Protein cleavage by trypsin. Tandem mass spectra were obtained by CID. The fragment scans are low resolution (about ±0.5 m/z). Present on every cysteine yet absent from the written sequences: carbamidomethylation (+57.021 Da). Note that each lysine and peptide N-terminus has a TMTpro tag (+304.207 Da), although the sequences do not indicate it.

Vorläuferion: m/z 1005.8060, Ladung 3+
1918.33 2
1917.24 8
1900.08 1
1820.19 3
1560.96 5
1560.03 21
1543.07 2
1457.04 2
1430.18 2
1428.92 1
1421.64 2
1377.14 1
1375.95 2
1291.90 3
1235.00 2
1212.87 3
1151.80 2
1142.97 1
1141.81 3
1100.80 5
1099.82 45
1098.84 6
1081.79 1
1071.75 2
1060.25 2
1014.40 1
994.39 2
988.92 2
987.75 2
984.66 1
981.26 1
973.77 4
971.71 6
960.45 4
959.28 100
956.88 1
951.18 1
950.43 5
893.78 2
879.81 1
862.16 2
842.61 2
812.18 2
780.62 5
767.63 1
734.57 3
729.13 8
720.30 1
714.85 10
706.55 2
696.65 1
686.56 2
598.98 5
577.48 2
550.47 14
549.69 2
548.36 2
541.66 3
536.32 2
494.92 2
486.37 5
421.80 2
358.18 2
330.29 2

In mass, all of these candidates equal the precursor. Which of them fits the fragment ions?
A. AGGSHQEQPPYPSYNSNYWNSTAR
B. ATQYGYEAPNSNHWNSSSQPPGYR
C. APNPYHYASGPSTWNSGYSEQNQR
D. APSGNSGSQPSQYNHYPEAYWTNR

A, that is, AGGSHQEQPPYPSYNSNYWNSTAR.

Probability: 99%
Peak identities:
358.18,b5++
549.69,a4+
577.48,b4+
598.98,b9++
714.85,b5+
729.13,b11++
734.57,y6+
780.62,y13++
893.78,b14-H2O++
959.28,y16++
971.71,b7+
1098.84,y9+
1099.82,b8+
1100.80,b8+ isotope
1141.81,b18++
1212.87,y10+
1291.90,b20++
1421.64,b23++
1457.04,b11+
1560.03,y13+
1560.96,y13+ isotope
1820.19,y15+
1917.24,y16+